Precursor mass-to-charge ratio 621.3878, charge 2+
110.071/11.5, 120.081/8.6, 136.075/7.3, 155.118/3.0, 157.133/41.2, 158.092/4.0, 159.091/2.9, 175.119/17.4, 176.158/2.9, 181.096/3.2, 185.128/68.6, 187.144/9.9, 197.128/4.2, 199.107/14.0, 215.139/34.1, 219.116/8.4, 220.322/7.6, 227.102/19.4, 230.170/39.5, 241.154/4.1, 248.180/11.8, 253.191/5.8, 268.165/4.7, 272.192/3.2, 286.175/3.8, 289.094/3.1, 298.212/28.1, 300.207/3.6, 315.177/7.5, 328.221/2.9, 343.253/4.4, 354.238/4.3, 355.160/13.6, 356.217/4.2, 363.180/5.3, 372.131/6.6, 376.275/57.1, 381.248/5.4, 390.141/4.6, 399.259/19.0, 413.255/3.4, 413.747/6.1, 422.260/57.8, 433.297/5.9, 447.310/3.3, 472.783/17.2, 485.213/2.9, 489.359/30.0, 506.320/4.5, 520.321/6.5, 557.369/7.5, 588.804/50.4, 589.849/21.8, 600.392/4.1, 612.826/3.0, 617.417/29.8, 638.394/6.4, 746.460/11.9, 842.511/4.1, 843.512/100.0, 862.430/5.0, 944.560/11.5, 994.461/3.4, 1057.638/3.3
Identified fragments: y1 (376.275), y2 (489.359), y3 (617.417), y4 (746.460), y5 (843.512), y5++ (422.260), y6 (944.560), y6++ (472.783), y7 (1057.638), b2 (185.128), b3 (298.212), b4 (399.259), y3-NH3 (600.392), y5-H2O++ (413.255), y5-NH3++ (413.747), y7-H2O++ (520.321), b4-H2O (381.248), a2 (157.133), TP-H2O internal (181.096), LT-CO internal (187.144), LT-H2O internal (197.128), TP internal (199.107), LT internal (215.139), PE internal (227.102), ILT internal (328.221), PEQ internal (355.160), cleaved tag (230.170)
Call: AILTPEQLK[TMT6plex]
Reliability: 0.99
Modifications: a TMT 6/10/11-plex tag on K9; Theoretical neutral mass: 1240.7594 Da; Intensity explained: 70%; Cleavages seen: 7 of 8; Order not shown by the fragments: A1-I2

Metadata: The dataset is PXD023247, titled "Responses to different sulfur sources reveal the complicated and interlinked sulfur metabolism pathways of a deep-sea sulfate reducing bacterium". The biological material was derived from Oceanidesulfovibrio marinus. Digestion was done with trypsin. The instrument was Q Exactive Plus, and the fragmentation method was HCD.